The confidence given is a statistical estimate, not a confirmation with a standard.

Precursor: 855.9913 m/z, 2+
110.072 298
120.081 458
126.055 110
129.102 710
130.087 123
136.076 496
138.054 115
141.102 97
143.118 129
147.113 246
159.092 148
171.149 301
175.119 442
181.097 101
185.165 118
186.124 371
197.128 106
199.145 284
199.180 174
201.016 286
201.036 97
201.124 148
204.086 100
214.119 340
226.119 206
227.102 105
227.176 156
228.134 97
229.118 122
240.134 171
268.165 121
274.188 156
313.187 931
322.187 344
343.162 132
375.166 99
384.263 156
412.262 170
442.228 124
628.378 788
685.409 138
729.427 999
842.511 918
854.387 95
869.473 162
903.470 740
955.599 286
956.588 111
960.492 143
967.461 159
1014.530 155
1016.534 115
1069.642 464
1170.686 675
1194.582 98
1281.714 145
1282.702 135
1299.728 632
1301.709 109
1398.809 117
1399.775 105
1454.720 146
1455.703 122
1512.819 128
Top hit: VVNVETNLITPSGIVR - 0.99
PTMs: none
Elemental formula: C75H131N21O24
Calculated monoisotopic mass: 1709.9676 Da
Precursor error: +0.3 ppm
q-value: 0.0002
Protein: Tropomodulin (GEV33_006239, A0A8J6HLL3)
Taxon: Tenebrio molitor
Precursor neutral mass: 1709.968 Da
Peak assignments:
110.072 298 ?
120.081 458 ?
126.055 110 ?
129.102 710 ?
130.087 123 ?
136.076 496 ?
138.054 115 ?
141.102 97 ?
143.118 129 ?
147.113 246 ?
159.092 148 ?
171.149 301 a2
175.119 442 y1
181.097 101 ?
185.165 118 ?
186.124 371 VN-CO internal
197.128 106 ?
199.145 284 b2
199.180 174 LI-CO internal
201.016 286 ?
201.036 97 ?
201.124 148 VE-CO internal
204.086 100 ?
214.119 340 VN internal
226.119 206 ?
227.102 105 ?
227.176 156 LI internal
228.134 97 NL internal
229.118 122 VE internal
240.134 171 ?
268.165 121 ?
274.188 156 y2
313.187 931 b3
322.187 344 ?
343.162 132 NVE internal
375.166 99 ?
384.263 156 ?
412.262 170 ?
442.228 124 VNVE internal
628.378 788 y6
685.409 138 ?
729.427 999 y7
842.511 918 y8
854.387 95 ?
869.473 162 b8
903.470 740 ?
955.599 286 y9
956.588 111 ?
960.492 143 ?
967.461 159 ?
1014.530 155 ?
1016.534 115 ?
1069.642 464 y10
1170.686 675 y11
1194.582 98 ?
1281.714 145 y12-H2O
1282.702 135 y12-NH3
1299.728 632 y12
1301.709 109 ?
1398.809 117 y13
1399.775 105 ?
1454.720 146 ?
1455.703 122 ?
1512.819 128 ?

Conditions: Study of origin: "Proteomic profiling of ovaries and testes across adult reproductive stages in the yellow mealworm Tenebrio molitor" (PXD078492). The material is from Tenebrio molitor. Experimental condition: material: ovary; time: 1 days post-eclosion. Cleavage enzyme: trypsin. The instrument was Q Exactive HF, and the fragmentation method was HCD.